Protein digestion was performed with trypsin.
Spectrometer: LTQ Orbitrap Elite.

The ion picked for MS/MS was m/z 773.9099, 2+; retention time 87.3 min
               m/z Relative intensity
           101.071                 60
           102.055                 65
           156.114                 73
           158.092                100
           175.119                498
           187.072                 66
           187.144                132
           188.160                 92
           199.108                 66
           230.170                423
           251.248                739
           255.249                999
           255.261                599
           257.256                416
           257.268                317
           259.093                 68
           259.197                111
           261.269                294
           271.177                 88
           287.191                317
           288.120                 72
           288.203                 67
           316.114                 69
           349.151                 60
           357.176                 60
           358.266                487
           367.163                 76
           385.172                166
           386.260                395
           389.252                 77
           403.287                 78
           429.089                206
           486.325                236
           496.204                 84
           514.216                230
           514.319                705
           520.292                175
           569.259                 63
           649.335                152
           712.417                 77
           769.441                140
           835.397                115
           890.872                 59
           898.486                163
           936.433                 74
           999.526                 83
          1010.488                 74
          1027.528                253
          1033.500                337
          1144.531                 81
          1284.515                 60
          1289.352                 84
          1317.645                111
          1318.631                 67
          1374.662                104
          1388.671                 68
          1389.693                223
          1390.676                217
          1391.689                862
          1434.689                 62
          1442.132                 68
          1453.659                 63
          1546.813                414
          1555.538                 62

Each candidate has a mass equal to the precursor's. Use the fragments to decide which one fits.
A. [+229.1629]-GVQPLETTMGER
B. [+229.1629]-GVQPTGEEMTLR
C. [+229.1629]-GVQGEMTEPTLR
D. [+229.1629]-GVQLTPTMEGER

B, peptide [+229.1629]-GVQPTGEEMTLR. Matched b and y ions by option: 6 for A, 14 for B, 7 for C and 5 for D.

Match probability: 0.99
Peaks accounted for: 175.119 -> y1; 288.203 -> y2; 389.252 -> y3; 520.292 -> y4; 649.335 -> y5; 835.397 -> y7; 1033.500 -> y9; 287.191 -> b1; 386.260 -> b2; 514.319 -> b3; 712.417 -> b5; 769.441 -> b6; 898.486 -> b7; 1027.528 -> b8; 158.092 -> y1-NH3; 271.177 -> y2-NH3; 1144.531 -> y10-NH3; 1010.488 -> b8-NH3; 259.197 -> a1; 358.266 -> a2; 486.325 -> a3; 999.526 -> a8; 1546.813 -> precursor; 288.120 -> int TGE; 316.114 -> int GEE; 385.172 -> int PTGE; 514.216 -> int PTGEE; 101.071 -> Q immonium; 102.055 -> E immonium; 230.170 -> tag ion